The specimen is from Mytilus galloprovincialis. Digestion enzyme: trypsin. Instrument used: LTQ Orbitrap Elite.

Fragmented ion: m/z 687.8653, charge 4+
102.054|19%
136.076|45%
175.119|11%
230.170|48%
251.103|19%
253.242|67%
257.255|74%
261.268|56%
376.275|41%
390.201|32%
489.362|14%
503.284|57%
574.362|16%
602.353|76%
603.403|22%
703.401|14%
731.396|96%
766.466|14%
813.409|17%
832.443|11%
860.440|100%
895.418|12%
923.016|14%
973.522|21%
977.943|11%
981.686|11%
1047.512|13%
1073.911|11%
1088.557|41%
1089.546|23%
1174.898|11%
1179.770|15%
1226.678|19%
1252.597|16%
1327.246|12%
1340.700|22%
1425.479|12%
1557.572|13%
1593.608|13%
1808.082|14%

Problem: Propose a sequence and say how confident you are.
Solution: (tmt)-C(cam)IVEELDYDSDGK(tmt)YNLK(tmt)
Probability correct: 0.99
Lower-ranked matches: none close

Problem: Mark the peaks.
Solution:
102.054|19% [E immonium]
136.076|45% [Y immonium]
175.119|11% [none]
230.170|48% [whole tag]
251.103|19% [none]
253.242|67% [none]
257.255|74% [none]
261.268|56% [none]
376.275|41% [y(1)]
390.201|32% [b(1)]
489.362|14% [y(2)]
503.284|57% [b(2)]
574.362|16% [a(3)]
602.353|76% [b(3)]
603.403|22% [y(3)]
703.401|14% [a(4)]
731.396|96% [b(4)]
766.466|14% [y(4)]
813.409|17% [none]
832.443|11% [a(5)]
860.440|100% [b(5)]
895.418|12% [none]
923.016|14% [none]
973.522|21% [b(6)]
977.943|11% [none]
981.686|11% [none]
1047.512|13% [none]
1073.911|11% [none]
1088.557|41% [b(7)]
1089.546|23% [none]
1174.898|11% [none]
1179.770|15% [none]
1226.678|19% [none]
1252.597|16% [none]
1327.246|12% [none]
1340.700|22% [none]
1425.479|12% [none]
1557.572|13% [none]
1593.608|13% [none]
1808.082|14% [none]

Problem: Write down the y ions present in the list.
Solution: y1, y2, y3 and y4.